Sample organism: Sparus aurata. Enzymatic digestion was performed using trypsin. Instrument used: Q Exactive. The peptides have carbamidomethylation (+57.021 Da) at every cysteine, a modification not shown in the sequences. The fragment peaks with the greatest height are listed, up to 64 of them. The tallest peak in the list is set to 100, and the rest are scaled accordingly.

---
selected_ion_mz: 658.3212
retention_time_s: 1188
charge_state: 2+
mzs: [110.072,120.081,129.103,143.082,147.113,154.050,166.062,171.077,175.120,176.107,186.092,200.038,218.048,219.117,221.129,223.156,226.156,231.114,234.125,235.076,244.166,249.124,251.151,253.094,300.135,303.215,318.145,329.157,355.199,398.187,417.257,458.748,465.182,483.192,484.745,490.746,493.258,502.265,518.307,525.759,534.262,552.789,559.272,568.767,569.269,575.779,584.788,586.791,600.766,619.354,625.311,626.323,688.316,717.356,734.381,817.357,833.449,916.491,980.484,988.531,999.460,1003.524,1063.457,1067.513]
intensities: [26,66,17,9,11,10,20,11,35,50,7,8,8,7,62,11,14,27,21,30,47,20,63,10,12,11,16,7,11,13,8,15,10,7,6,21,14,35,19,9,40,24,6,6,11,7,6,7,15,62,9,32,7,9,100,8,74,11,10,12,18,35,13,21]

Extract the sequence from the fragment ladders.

With m/z 658.3212 and charge 2+, the precursor has a neutral mass of 1314.628 Da.

y series, C-terminal end first, starting from the mass of water plus a proton (19.018):
y1 175.120: +156.102 = R
y2 303.215: +128.095 = K
y3 417.257: +114.042 = N
y4 518.307: +101.050 = T
y5 619.354: +101.047 = T
y6 734.381: +115.027 = D
y7 833.449: +99.068 = V
y8 980.484: +147.035 = M(+15.99)
y9 1067.513: +87.029 = S
Delta (MH+ - last y): 248.12 = perhaps F + T (order unknown)

b series | from N-terminus | start H+ (1.007):
b2 249.124: +248.117 = perhaps F + T (order unknown)
b4 483.192: +234.068 = perhaps M(+15.99) + S (order unknown)

What the steps support is {248.117}SM(ox)VDTTNKR; they leave the rest open.

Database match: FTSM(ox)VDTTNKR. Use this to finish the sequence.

248.117 = FT (calculated 248.116)
The peptide's calculated mass is 1314.624 Da.

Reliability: 99%
Peak labels:
| m/z | ion |
|---|---|
| 175.120 | y1 |
| 303.215 | y2 |
| 417.257 | y3 |
| 518.307 | y4 |
| 619.354 | y5 |
| 734.381 | y6 |
| 833.449 | y7 |
| 980.484 | y8 |
| 490.746 | y8²⁺ |
| 1067.513 | y9 |
| 534.262 | y9²⁺ |
| 584.788 | y10²⁺ |
| 249.124 | b2 |
| 483.192 | b4 |
| 717.356 | y6-NH3 |
| 916.491 | y8-CH4SO |
| 458.748 | y8-CH4SO²⁺ |
| 1003.524 | y9-CH4SO |
| 502.265 | y9-CH4SO²⁺ |
| 552.789 | y10-CH4SO²⁺ |
| 575.779 | y10-H2O²⁺ |
| 231.114 | b2-H2O |
| 318.145 | b3-H2O |
| 465.182 | b4-H2O |
| 221.129 | a2 |
| 626.323 | prec-CH4SO²⁺ |
| 235.076 | int. SM(ox) |
| 120.081 | Imm-F |